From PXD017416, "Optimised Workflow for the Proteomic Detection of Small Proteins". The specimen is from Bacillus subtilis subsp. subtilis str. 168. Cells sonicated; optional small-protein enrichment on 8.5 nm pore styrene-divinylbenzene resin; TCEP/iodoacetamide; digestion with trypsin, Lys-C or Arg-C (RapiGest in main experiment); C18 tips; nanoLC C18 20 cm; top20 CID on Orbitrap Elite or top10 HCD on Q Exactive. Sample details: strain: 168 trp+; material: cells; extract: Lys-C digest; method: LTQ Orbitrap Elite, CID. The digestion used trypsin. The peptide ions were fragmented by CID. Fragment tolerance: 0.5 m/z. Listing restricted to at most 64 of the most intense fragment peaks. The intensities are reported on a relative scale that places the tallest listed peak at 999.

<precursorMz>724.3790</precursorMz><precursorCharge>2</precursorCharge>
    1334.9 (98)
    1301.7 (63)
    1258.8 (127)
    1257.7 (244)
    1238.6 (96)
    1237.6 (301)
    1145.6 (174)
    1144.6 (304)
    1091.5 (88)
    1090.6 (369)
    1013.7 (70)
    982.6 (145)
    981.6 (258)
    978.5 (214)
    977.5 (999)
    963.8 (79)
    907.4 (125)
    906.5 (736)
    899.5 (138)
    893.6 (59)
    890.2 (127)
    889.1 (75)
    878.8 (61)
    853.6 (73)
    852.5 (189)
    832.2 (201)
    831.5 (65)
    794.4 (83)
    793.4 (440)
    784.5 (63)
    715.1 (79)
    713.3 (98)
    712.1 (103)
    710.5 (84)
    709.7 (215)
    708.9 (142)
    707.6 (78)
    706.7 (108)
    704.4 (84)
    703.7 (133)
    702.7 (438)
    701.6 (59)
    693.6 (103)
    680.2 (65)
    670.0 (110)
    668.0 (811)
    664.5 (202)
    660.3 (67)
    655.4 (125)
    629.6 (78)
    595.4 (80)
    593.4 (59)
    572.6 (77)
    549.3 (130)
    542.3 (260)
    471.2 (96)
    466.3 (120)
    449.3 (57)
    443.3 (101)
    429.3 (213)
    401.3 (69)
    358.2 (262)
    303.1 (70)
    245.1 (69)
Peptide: IPFLAIEDC[+57.0215]IEK [very strong, 99%]
Mods: carbamidomethylation on C9
Molecular formula: C66H106N14O20S
Calculated monoisotopic mass: 1446.7429 Da
Precursor mass error: +0.4 ppm
Bonds covered: 9 of 11
Neutral mass: 1446.743 Da
Labelled peaks: 977.5 -> y8 | 668.0 -> y11 2+ | 906.5 -> y7 | 793.4 -> y6 | 1090.6 -> y9 | 1144.6 -> a10 | 1237.6 -> y10 | 358.2 -> b3 | 542.3 -> b5 | 978.5 -> y8 isotope | 664.5 -> y5 | 899.5 -> b8 | 549.3 -> y4 | 655.4 -> b6 | 907.4 -> y7 isotope | 443.3 -> a4 | 471.2 -> b4 | 1238.6 -> y10 isotope | 1091.5 -> y9 isotope | 794.4 -> y6 isotope | 1301.7 -> b11 | 784.5 -> b7